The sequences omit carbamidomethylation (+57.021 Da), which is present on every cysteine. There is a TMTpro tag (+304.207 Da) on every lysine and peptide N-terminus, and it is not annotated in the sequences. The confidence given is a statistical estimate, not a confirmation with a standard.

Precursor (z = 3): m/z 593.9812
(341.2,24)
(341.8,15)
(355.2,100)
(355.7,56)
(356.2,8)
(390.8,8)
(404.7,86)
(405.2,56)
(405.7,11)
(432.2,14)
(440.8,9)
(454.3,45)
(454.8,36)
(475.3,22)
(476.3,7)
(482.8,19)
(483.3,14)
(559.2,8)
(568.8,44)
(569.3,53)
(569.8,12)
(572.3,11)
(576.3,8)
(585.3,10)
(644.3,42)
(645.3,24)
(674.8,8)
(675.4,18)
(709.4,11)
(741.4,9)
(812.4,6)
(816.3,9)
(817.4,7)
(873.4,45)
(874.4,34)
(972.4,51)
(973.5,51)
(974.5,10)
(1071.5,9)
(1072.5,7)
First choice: GLPHVVGGDPDEGAR
Probability correct: 99%
Close rivals: none
Mods: only the fixed ones | Calculated monoisotopic mass: 1778.9236 Da | Intensity explained: 54% | Bonds covered: 8 of 14 | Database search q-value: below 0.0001 | From protein: Bifunctional F420 biosynthesis protein FbiB (fbiB, A0A291Q8U7) | Location: 205-219 | Protein's organism: Streptomyces formicae | Neutral mass: 1778.922 Da | Residues the ladder does not order: G1-L2, G8-D9, P10-D11, E12-R15
Matched peaks:
  355.2 b4(2+)
  404.7 b5(2+)
  569.3 b9(2+)
  972.4 y10
  873.4 y9
  454.3 b6(2+)
  644.3 y6
  475.3 b2
  482.8 b7(2+)
  675.4 b11(2+)
  432.2 y4
  709.4 b4
  572.3 b3
  1071.5 y11
  816.3 y8
  476.3 b2 M+1
  1072.5 y11 M+1

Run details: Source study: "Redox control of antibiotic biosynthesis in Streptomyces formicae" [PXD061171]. The biological material was derived from Streptomyces formicae. Sample conditions: material: whole-cell biomass; medium: SFM agar; time: 5 days growth. The peptides result from digestion with trypsin. Data were collected with CID fragmentation on Orbitrap Eclipse. Fragment tolerance: 0.5 m/z.